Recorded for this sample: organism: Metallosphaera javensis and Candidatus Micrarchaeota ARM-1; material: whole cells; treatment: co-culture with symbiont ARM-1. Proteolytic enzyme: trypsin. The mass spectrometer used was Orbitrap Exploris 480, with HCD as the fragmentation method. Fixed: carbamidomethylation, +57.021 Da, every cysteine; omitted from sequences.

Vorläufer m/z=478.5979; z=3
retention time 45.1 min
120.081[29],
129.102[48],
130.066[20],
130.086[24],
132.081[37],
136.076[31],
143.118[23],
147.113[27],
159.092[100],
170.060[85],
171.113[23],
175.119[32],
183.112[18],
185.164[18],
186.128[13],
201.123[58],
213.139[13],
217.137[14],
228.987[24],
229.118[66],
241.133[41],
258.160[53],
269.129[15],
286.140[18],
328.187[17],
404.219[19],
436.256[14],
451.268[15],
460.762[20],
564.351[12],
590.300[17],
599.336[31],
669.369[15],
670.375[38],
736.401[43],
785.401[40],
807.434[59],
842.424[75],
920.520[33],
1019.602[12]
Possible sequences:
1. WVEVLAGDKAFAK: 0.99
PTMs: none
Chemical formula: C68H104N16O18
Backbone bonds with an ion: 7 of 12
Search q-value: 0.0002
Peak assignments:
147.113: y1
183.112: y3^2+
436.256: y4
564.351: y5
736.401: y7
807.434: y8
404.219: y8^2+
920.520: y9
460.762: y9^2+
129.102: y1-H2O
130.086: y1-NH3
201.123: y2-NH3
258.160: a2
229.118: int(VE)
328.187: int(VEV)
120.081: immonium F
159.092: immonium W